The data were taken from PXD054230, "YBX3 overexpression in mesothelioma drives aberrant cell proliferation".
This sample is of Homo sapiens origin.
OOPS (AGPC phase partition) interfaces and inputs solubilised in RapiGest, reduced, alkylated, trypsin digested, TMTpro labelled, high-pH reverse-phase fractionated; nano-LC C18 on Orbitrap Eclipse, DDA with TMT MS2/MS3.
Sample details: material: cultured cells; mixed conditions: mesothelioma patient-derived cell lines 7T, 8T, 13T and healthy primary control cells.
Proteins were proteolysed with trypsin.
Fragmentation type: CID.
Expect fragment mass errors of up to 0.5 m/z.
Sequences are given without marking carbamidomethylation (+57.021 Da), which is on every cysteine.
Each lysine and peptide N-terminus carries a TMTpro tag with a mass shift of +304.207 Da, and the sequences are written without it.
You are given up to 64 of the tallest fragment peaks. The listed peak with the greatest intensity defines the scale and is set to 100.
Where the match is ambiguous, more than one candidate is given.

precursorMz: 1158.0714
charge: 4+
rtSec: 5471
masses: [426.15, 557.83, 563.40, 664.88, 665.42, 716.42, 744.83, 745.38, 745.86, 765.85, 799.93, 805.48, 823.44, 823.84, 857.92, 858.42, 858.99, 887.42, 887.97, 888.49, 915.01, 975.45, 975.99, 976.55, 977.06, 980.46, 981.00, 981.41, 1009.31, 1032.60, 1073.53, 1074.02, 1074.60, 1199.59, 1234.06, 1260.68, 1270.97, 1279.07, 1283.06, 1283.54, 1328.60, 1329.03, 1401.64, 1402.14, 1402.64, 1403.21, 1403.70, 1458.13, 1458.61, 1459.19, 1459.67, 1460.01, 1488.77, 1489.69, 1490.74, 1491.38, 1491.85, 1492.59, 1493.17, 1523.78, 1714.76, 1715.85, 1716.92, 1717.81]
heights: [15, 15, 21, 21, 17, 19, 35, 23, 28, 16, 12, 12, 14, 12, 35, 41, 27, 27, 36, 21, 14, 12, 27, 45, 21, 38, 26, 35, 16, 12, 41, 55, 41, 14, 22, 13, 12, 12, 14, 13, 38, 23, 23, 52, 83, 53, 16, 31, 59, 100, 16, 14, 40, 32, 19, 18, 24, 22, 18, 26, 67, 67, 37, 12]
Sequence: TEFKVDSDDQWGEYSCVFLPEPMGTANIQLHGPPR
Match probability: 90%
PTMs: only the fixed ones; Formula: C194[13C]14H312N48[15N]4O63S2; Matched intensity: 37%; From protein: Basigin (BSG, P35613); Species: Homo sapiens
Peak assignments: 426.15 y4; 563.40 y5; 1260.68 y12; 1488.77 y14; 744.83 y14^2; 1714.76 y16; 857.92 y16^2; 1492.59 y26^2; 557.83 b4^2; 1328.60 b6; 664.88 b6^2; 765.85 b8^2; 823.44 b9^2; 887.42 b10^2; 980.46 b11^2; 1009.31 b12^2; 1074.02 b13^2; 1401.64 b18^2; 1458.61 b19^2; 1489.69 y14 isotope; 1715.85 y16 isotope